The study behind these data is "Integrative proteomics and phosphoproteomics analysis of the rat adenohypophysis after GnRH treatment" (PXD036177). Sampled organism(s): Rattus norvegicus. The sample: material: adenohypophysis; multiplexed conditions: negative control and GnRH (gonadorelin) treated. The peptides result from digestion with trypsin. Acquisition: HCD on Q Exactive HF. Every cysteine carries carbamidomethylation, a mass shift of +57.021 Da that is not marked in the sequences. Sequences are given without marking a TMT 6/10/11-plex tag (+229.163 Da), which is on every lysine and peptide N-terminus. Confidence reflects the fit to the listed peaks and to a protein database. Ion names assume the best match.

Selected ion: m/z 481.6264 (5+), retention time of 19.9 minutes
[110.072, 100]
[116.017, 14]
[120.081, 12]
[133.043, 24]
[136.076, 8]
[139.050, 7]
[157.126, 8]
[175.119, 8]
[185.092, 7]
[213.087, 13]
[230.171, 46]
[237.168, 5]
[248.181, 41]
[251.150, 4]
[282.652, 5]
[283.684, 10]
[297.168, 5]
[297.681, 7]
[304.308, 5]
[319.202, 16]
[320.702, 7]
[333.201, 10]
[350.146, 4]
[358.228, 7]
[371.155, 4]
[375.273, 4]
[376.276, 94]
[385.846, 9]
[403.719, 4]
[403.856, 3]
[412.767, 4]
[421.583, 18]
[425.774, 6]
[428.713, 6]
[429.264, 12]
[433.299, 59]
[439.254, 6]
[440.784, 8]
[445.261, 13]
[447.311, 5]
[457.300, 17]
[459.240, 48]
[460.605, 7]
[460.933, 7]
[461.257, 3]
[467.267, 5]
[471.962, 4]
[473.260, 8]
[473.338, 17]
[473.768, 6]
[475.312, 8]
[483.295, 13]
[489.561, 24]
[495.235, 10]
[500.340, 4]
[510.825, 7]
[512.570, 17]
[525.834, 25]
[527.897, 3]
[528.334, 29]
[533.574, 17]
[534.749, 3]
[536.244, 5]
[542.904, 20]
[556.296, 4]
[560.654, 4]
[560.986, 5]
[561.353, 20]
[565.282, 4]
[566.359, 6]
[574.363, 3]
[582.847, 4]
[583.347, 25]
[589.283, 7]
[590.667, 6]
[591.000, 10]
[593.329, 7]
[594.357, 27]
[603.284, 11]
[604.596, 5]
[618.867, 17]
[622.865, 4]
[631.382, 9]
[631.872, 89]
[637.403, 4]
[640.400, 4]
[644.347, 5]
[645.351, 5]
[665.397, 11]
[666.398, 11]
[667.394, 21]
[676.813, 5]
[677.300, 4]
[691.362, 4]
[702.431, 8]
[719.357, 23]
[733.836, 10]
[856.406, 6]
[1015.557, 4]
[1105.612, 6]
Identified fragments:
immonium H	110.07
immonium F	120.08
immonium C(cam)	133.04
immonium Y	136.08
intact tag	230.17
y3++	297.17
HPD internal	350.15
y1	376.28
b5++	428.71
y2	433.30
b2	459.24
b10+++	489.56
PYHP internal	495.24
b7++	534.75
b11+++	542.90
b3	556.30
y3	593.33
b8++	603.28
b13+++	604.60
b9++	676.81
a4	691.36
b4	719.36
b10++	733.84
b5	856.41
Best match: NDPYHPDHFNCANCGK (very strong, 99%)
Mods: only the fixed ones; Molecular formula: C97[13C]8H152N28[15N]2O31S2; Theoretical neutral mass: 2403.0890 Da; Mass error: +2.7 ppm; Share of listed intensity explained: 40%; Bond coverage: 12 of 15; Observed mass: 2403.096 Da; Order taken from the database: N1-D2, P6-D7, A12-N13